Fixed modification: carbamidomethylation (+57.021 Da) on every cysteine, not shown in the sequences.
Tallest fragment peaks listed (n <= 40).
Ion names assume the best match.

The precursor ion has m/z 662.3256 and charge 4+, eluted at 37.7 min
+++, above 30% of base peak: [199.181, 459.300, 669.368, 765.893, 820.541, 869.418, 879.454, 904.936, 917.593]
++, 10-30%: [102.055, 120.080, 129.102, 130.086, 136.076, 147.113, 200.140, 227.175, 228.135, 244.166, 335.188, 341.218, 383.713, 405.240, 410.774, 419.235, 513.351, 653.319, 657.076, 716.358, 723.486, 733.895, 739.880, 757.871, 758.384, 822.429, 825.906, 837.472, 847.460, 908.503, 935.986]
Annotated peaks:
mz,ion
102.055,immonium E
129.102,y1-H2O
130.086,y1-NH3
147.113,y1
200.140,y3-NH3 2+
335.188,b6 2+
383.713,b7 2+
410.774,y7 2+
419.235,b8 2+
459.300,y8 2+
513.351,y4
669.368,b6
723.486,y6
739.880,y13 2+
820.541,y7
825.906,y15 2+
869.418,y16 2+
904.936,y17 2+
908.503,b9
917.593,y8
Hits: {"IVRGDQPAASGDSDDDEPPPLPRLK with an M+1 precursor": "90%"}
PTMs: none | Theoretical neutral mass: 2644.3093 Da | Intensity explained: 52% | Backbone bonds with an ion: 11 of 24 | Neutral mass: 2645.273 Da (M+1 peak)

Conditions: Sample organism: Homo sapiens. Proteins were digested with trypsin. Fragmentation was done with HCD.